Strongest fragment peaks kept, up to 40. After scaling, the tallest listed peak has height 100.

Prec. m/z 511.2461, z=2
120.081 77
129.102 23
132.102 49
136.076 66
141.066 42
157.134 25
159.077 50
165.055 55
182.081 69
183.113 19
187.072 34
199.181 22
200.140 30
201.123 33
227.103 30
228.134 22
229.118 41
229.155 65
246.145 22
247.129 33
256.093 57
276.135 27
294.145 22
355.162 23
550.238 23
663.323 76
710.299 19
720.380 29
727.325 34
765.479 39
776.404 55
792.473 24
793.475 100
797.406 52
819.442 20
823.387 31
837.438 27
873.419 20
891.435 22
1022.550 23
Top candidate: GTDPELNLY (good, 90%)
Modifications: none
Elemental formula: C45H68N10O17
Calculated monoisotopic mass: 1020.4764 Da
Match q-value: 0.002
Protein's organism: Homo sapiens
Precursor neutral mass: 1020.478 Da
Stretches of unproven order: G1-T2, D3-N7
Marked peaks: 182.081 is y1, 136.076 is imm. Y, 256.093 is b3-H2O, 159.077 is b2, 141.066 is b2-H2O, 727.325 is b7, 823.387 is b8-NH3, 710.299 is b7-NH3

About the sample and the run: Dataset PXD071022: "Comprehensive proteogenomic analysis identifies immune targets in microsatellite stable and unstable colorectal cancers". organism=Homo sapiens. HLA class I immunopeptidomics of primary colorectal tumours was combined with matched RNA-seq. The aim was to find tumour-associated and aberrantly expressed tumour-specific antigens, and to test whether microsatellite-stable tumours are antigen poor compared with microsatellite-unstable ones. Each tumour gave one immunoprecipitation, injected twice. Sample details: material: primary tumor tissue (colon); clinical group: colorectal adenocarcinoma; extract: HLA class I peptides (W6/32 immunoprecipitation). Which protease was used? None; the peptides were measured undigested. The data come from Orbitrap Ascend.